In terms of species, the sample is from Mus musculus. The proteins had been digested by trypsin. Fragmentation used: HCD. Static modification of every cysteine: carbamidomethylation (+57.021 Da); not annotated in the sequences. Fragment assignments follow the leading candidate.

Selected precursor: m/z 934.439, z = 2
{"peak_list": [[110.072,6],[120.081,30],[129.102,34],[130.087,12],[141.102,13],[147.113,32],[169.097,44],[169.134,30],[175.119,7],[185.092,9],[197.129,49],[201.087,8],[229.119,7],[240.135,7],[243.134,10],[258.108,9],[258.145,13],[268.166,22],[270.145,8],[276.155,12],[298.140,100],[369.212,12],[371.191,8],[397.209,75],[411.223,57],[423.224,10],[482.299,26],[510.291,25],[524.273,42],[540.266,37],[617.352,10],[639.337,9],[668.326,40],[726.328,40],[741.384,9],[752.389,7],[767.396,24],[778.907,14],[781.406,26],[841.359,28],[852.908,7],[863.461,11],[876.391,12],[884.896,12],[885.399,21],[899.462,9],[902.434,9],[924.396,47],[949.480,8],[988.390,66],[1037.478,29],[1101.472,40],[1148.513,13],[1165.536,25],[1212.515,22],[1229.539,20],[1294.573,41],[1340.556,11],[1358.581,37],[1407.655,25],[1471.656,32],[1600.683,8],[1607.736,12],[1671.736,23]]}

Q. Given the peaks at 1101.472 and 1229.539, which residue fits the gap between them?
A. Subtraction gives 128.067, which matches the residue mass of glutamine (Q) (128.059).

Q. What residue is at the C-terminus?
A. The residue is lysine (K).

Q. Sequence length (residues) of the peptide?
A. 16 residues in total.

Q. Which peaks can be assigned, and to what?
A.
147.11 y1 +K
276.16 y2 +E
423.22 y3 +F
524.27 y4 +T
726.33 y6 +SD
841.36 y7 +D
988.39 y8 +M[Oxidation]
1101.47 y9 +I
1229.54 y10 +Q
1358.58 y11 +E
1471.66 y12 +L
1600.68 y13 +E
1671.74 y14 +A
884.90 y15^2+ +P
197.13 b2 +VP
268.17 b3 +A
397.21 b4 +E
510.29 b5 +L
639.34 b6 +E
767.40 b7 +Q
129.10 y1-H2O
130.09 y1-NH3
258.15 y2-H2O
924.40 y8-CH4SO
1037.48 y9-CH4SO
1165.54 y10-CH4SO
1212.52 y10-NH3
1294.57 y11-CH4SO
1340.56 y11-H2O
1407.66 y12-CH4SO
1607.74 y14-CH4SO
876.39 y15-NH3^2+
863.46 b8-NH3
169.13 a2
369.21 a4
482.30 a5
902.43 parent-CH4SO^2+
141.10 internal PA-CO
169.10 internal PA
201.09 internal AE
243.13 internal EL
258.11 internal EQ
298.14 internal PAE
371.19 internal LEQ
411.22 internal PAEL
540.27 internal PAELE
668.33 internal PAELEQ
120.08 F immonium
885.40 y15^2+ isotope

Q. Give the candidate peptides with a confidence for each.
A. VPAELEQIM[Oxidation]DSDTFEK
Chance of being right: 99%

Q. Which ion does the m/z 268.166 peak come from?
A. m/z 268.166 is b3: the first 3 residues (VPA), charge 1+.

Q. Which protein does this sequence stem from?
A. CAAX prenyl protease 1 homolog (Zmpste24, Q80W54), residues 51 to 66.

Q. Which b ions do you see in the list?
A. b2, b3, b4, b5, b6 and b7.